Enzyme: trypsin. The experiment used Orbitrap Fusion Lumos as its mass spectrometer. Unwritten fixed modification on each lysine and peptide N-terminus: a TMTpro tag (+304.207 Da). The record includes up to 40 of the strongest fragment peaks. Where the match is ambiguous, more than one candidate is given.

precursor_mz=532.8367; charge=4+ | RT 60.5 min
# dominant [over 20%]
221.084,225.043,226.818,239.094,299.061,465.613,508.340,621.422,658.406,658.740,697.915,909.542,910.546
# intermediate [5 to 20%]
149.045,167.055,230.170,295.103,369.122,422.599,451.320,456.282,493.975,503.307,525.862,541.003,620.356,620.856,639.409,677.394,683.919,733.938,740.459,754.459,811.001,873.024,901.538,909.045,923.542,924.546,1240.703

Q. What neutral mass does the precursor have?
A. It comes to 2127.318 Da, via (m/z − 1.00728) × 4.

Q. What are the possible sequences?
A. RGKSVEEILGK
Confidence: secure, 98%

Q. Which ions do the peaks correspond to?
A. y1 451.320 | y2 508.340 | y3 621.422 | b6^3+ 422.599 | b7^2+ 697.915 | b7^3+ 465.613 | b8^2+ 754.459 | b8^3+ 503.307 | b9^2+ 811.001 | b9^3+ 541.003